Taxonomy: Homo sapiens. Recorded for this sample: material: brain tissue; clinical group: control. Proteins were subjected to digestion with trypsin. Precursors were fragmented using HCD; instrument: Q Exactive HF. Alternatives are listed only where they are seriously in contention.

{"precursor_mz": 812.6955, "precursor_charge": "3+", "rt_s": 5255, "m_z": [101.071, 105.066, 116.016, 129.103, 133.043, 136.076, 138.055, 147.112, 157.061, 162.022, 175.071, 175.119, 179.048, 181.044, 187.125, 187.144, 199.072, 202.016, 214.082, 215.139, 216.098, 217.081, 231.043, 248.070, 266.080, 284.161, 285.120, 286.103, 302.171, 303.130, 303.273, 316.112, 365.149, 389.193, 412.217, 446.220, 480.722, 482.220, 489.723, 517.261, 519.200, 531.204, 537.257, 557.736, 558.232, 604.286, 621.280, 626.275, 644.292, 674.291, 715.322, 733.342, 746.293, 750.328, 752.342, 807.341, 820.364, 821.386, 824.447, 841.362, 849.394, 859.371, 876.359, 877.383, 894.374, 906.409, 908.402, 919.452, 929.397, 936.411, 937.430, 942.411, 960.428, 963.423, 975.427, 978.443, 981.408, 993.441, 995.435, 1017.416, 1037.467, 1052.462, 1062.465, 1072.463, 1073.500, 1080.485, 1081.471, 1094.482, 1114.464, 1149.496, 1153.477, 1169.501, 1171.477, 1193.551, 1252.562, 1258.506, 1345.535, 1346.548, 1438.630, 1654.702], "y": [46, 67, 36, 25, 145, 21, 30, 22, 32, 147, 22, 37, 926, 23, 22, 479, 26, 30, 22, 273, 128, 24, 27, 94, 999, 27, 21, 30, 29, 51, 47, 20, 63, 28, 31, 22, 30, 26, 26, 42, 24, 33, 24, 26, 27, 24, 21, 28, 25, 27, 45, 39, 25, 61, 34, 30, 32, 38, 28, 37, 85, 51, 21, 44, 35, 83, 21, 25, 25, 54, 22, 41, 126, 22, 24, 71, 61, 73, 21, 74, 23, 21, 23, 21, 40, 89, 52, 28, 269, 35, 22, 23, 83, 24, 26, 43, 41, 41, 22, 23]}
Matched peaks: y1 (179.048), y2 (266.080), y3 (365.149), y9 (1017.416), y10 (1114.464), y10++ (557.736), y11 (1171.477), y12 (1258.506), y13 (1345.535), y19++ (960.428), b2 (215.139), b3 (302.171), b5 (517.261), b6 (604.286), b7 (733.342), b8 (820.364), b9 (877.383), b10 (978.443), b19++ (906.409), y2-H2O (248.070), y11-H2O (1153.477), b3-H2O (284.161), b4-H2O (412.217), b7-H2O (715.322), b9-H2O (859.371), b11-H2O (1073.500), b20-NH3++ (963.423), a2 (187.144), a9 (849.394), internal SS-H2O (157.061), internal SS (175.071), internal SE-H2O (199.072), internal SQ (216.098), internal SE (217.081), internal SQS-H2O (285.120), internal SQS (303.130), internal PPGH (389.193), internal PPGHTM (621.280), immonium Q (101.071), immonium C(cam) (133.043), y10++ M+1 (558.232), y13 M+1 (1346.548)
Putative peptide: TLSQSSESGTLSSGPPGHTMEVSC[Carbamidomethyl] [99%]
Mods: carbamidomethylation on C24
Chemical formula: C97H158N28O41S2
Bond coverage: 17 of 23
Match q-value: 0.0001
Protein: Protein NDRG2 (NDRG2, Q9UN36)
Organism: Homo sapiens
Stretches of unproven order: T1-L2, Q4-S5, P16-T19, M20-E21